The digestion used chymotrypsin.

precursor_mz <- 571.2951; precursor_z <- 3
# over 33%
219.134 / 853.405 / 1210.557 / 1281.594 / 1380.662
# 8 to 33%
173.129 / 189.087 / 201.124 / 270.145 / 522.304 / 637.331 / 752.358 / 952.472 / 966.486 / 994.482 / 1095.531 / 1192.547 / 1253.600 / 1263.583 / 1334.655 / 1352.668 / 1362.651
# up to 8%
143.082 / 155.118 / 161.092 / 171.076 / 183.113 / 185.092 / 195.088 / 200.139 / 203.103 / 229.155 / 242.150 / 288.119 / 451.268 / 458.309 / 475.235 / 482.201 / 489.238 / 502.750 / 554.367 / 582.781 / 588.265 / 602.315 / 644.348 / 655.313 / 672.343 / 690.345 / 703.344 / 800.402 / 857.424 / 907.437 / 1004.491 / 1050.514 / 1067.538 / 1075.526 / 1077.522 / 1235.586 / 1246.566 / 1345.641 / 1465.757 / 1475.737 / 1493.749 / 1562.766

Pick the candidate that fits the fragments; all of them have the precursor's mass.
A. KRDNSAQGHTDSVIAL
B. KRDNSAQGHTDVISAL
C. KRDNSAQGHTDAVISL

Option C. How many b and y ions match? 6 for A, 7 for B and 10 for C.

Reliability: almost certain
What each peak is: internal GH = 195.09; y2-H2O = 201.12; y2 = 219.13; internal TDA = 288.12; a6 = 644.35; b6-NH3 = 655.31; b6 = 672.34; b7 = 800.40; b8 = 857.42; a9 = 966.49; b9 = 994.48; a10 = 1067.54; b10-H2O = 1077.52; b10 = 1095.53; b11-H2O = 1192.55; b11 = 1210.56; a12 = 1253.60; b12-H2O = 1263.58; b12 = 1281.59; a13 = 1352.67; b13-H2O = 1362.65; b13 = 1380.66; a14 = 1465.76; b14-H2O = 1475.74; b14 = 1493.75; b15-H2O = 1562.77